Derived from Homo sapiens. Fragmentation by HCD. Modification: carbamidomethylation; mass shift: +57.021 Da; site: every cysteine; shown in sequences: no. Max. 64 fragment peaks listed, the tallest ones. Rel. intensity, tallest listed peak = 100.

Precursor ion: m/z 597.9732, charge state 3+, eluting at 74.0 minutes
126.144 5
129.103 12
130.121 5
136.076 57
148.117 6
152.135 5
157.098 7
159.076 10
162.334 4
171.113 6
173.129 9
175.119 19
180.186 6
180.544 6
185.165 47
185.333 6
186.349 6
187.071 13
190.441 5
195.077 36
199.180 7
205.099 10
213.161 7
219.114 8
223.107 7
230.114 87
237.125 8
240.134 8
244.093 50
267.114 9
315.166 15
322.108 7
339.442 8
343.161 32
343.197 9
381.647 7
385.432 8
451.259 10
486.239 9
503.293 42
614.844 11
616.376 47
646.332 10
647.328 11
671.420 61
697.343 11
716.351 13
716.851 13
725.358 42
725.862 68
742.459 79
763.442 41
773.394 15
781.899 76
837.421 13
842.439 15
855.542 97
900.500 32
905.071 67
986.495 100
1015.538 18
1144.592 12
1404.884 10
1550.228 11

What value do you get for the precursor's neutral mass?
1790.898 Da, the result of (m/z minus 1.00728) times 3.

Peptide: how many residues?
The peptide has 15 residues.

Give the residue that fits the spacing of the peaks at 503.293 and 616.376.
Peak-to-peak difference 113.083; matches leucine or isoleucine (L/I), residue mass 113.084.

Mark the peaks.
230.114 = b(2) | 781.899 = y(13)²⁺ | 725.862 = y(12)²⁺ 13C | 616.376 = y(5) | 725.358 = y(12)²⁺ | 503.293 = y(4) | 763.442 = y(6) | 900.500 = y(7) | 175.119 = y(1) | 1015.538 = y(8) | 773.394 = y(13)-NH3²⁺ | 837.421 = y(14)-NH3²⁺ | 716.851 = y(12)-NH3²⁺ | 716.351 = y(12)-H2O²⁺ | 646.332 = y(10)²⁺ | 343.197 = b(3)

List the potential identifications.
{"TQLGTFEDHFLSLQR": 0.99}

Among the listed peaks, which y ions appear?
y1, y4, y5, y6, y7, y8, y10, y12 and y13.

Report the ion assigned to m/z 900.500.
m/z 900.500 corresponds to y(7), i.e. the last 7 residues (HFLSLQR), charge 1+.

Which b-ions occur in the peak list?
b2 and b3.

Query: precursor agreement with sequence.
Theory gives m/z 597.9723; the error is then +1.5 ppm.